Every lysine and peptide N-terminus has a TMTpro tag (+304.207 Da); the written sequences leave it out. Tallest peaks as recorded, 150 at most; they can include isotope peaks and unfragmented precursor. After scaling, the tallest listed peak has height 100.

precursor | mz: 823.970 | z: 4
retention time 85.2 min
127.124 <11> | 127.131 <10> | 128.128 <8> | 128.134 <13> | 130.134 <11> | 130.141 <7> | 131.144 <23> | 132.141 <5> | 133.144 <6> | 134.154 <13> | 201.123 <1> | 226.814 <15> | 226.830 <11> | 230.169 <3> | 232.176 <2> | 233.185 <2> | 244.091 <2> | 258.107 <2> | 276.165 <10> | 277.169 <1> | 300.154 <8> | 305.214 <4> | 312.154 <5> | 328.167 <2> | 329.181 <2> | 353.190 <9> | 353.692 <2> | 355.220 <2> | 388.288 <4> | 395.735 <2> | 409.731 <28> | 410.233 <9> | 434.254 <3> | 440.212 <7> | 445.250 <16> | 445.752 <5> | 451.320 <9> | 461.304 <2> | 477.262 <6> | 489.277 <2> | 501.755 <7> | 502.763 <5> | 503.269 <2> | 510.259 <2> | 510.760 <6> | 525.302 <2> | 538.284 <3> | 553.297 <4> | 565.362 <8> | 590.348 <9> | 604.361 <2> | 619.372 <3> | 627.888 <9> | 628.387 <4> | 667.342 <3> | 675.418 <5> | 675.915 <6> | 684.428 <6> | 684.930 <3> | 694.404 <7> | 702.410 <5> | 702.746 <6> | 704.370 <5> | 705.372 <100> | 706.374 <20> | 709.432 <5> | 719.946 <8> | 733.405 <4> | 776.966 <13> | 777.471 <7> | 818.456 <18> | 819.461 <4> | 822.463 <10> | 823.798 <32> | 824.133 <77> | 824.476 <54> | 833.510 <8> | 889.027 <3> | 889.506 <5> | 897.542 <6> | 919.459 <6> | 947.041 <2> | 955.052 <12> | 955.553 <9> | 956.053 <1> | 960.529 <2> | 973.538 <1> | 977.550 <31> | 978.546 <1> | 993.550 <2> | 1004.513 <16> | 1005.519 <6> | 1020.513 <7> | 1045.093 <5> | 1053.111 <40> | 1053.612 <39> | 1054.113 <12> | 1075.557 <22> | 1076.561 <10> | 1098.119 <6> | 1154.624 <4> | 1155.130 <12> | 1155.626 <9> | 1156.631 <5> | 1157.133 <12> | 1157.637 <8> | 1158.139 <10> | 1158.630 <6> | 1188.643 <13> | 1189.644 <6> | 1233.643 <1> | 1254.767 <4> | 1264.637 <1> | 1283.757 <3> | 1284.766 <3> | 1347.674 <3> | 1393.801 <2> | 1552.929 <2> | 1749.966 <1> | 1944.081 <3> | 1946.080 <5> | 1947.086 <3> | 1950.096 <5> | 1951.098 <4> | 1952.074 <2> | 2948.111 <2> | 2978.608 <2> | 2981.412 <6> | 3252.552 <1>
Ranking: {"GDIDIADALPVDQLNALKQENK": "very high"}
Monoisotopic mass: 3291.8496 Da
Explained intensity: 53%
Backbone bonds with an ion: 17 of 21
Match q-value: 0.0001
Observed mass: 3291.851 Da
Residues the ladder does not order: G1-D2, A6-D7, P10-V11, K18-Q19
Assigned peaks:
127.12	reporter ion
127.13	reporter ion
128.13	reporter ion
128.13	reporter ion
130.13	reporter ion
130.14	reporter ion
131.14	reporter ion
132.14	reporter ion
133.14	reporter ion
134.15	reporter ion
244.09	DQ internal
258.11	QE internal
300.15	DIA internal
305.21	tag ion
312.15	PVD internal
440.21	PVDQ internal
451.32	y1
477.26	b2
553.30	PVDQL internal
565.36	y2
590.35	b3
619.37	y5-NH3++
627.89	y5++
628.39	y5++ isotope
667.34	PVDQLN internal
675.42	y6-H2O++
675.92	y6-NH3++
684.43	y6++
684.93	y6++ isotope
694.40	y3
702.41	y13+++
702.75	y13+++ isotope
705.37	b4
706.37	b4 isotope
719.95	y7++
776.97	y8++
777.47	y8++ isotope
818.46	b5
819.46	b5 isotope
833.51	y9++
889.03	y10-NH3++
897.54	y10++
955.05	y11++
955.55	y11++ isotope
956.05	y11++ 2nd isotope
1004.51	b7
1005.52	b7 isotope
1053.11	y13++
1053.61	y13++ isotope
1054.11	y13++ 2nd isotope
1075.56	b8
1076.56	b8 isotope
1188.64	b9
1189.64	b9 isotope
1254.77	y5
1552.93	y8

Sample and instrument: Protease used: trypsin. Mass spectrometer used: Orbitrap Fusion Lumos.